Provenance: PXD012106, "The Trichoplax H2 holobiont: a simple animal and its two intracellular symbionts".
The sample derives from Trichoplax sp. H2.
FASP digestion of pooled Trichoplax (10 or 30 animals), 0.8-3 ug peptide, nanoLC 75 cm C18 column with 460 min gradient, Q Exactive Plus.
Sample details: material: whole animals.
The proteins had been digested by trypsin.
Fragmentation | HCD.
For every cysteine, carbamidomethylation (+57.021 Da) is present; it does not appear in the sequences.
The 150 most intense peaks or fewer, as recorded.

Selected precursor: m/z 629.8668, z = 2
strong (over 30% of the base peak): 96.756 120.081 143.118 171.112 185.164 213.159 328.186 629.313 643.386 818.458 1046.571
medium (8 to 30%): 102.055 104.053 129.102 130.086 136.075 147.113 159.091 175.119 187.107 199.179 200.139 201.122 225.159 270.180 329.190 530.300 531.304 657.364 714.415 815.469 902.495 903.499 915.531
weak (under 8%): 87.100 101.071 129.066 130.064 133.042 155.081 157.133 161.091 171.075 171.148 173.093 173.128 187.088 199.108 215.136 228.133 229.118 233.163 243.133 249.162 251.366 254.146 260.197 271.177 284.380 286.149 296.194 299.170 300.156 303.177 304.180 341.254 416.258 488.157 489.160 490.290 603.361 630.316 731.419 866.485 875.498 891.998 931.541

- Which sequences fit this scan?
  VLDLSQLTELK [99%]

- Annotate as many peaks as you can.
  185.164 a2, 213.159 b2, 328.186 b3, 818.458 y7, 1046.571 y9, 102.055 immonium E, 129.102 y1-H2O, 147.113 y1, 329.190 b3 isotope, 130.086 y1-NH3, 101.071 immonium Q, 931.541 y8, 260.197 y2, 731.419 y6, 490.290 y4